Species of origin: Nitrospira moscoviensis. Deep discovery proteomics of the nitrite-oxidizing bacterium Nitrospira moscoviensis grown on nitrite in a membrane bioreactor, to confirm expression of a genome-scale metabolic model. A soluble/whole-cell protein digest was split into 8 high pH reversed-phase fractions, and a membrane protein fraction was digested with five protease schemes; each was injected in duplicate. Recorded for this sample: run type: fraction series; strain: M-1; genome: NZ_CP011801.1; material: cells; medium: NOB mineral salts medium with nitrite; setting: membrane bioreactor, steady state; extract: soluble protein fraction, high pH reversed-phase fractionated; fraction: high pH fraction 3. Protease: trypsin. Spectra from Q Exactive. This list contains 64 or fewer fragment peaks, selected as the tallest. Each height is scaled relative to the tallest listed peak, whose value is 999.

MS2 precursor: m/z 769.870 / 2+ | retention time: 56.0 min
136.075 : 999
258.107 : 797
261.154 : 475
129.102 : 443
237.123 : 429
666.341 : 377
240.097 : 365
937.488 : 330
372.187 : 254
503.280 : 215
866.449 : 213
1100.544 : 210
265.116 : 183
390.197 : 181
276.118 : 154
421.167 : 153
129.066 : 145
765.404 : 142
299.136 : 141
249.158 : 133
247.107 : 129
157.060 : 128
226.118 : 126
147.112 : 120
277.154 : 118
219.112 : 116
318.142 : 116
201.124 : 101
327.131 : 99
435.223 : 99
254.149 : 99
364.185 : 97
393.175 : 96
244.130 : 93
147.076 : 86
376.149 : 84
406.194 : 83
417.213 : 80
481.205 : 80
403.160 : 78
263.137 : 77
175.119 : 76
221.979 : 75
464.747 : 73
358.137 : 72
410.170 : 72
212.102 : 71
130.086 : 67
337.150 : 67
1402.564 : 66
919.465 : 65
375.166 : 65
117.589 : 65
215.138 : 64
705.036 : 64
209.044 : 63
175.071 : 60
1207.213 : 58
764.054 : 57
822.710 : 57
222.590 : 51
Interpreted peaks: 147.112 (y1); 261.154 (y2); 390.197 (y3); 503.280 (y4); 666.341 (y5); 765.404 (y6); 866.449 (y7); 937.488 (y8); 1100.544 (y9); 175.071 (b2); 276.118 (b3); 129.102 (y1-H2O); 130.086 (y1-NH3); 244.130 (y2-NH3); 372.187 (y3-H2O); 919.465 (y8-H2O); 157.060 (b2-H2O); 258.107 (b3-H2O); 421.167 (b4-H2O); 147.076 (a2); 201.124 (int. TV); 237.123 (int. TY-CO); 247.107 (int. TY-H2O); 249.158 (int. YL-CO); 263.137 (int. VY); 265.116 (int. TY); 277.154 (int. YL); 299.136 (int. YY-CO); 327.131 (int. YY); 364.185 (int. TVY); 406.194 (int. YLE); 435.223 (int. YATV); 136.075 (Y immonium)
Call: SSTYYATVYLENK 99%
Modified residues: none; Elemental formula: C70H103N15O24; Intensity explained: 74%; Backbone bonds with an ion: 11 of 12; Order not fixed by the main ion series: none